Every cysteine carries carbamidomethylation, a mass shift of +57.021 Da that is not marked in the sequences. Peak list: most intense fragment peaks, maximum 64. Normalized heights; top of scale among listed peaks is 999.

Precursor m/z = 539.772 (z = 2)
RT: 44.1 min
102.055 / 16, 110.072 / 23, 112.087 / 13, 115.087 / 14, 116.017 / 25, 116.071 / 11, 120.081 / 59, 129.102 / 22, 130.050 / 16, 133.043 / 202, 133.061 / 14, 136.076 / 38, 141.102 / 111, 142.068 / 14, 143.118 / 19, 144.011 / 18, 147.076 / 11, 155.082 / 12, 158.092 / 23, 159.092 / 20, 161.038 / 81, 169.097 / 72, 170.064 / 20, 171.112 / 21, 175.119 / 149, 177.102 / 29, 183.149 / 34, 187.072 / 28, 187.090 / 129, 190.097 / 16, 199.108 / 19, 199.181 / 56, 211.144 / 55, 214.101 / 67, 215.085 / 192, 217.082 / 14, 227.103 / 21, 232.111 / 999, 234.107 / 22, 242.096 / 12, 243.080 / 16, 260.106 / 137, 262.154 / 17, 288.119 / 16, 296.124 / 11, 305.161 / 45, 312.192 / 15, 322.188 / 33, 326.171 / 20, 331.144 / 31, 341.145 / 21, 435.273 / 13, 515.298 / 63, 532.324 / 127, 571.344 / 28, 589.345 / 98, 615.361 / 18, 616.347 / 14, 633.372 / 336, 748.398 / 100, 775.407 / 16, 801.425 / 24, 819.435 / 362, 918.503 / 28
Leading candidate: CVADTPLFR
Probability: 0.99
Mods: only the fixed ones | Calculated mass: 1077.5277 Da
Fragment ions: {"imm R-17": 112.087, "imm F": 120.081, "a(1)": 133.043, "internal-VA-28": 143.118, "y(1)-17": 158.092, "internal-VA": 171.112, "y(1)": 175.119, "internal-PL-28": 183.149, "internal-AD": 187.072, "internal-TP": 199.108, "internal-PL": 211.144, "internal-DT": 217.082, "a(2)": 232.111, "b(2)-18": 242.096, "b(2)": 260.106, "internal-ADT": 288.119, "y(2)-17": 305.161, "internal-TPL": 312.192, "y(2)": 322.188, "b(3)": 331.144, "y(3)": 435.273, "y(4)-17": 515.298, "y(4)": 532.324, "y(5)-18": 615.361, "y(5)-17": 616.347, "y(5)": 633.372, "y(6)": 748.398, "y(7)-18": 801.425, "y(7)": 819.435, "y(8)": 918.503}

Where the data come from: The material is from Synechococcus elongatus PCC 7942 = FACHB-805. The sample: strain: PCC 7942; material: isolated thylakoid membranes; genotype: wild type; medium: BG11; treatment: growth light (40 µmol photons m-2 s-1); time: 14 days. Peptides were produced with trypsin as the protease. The experiment used Q Exactive as its mass spectrometer.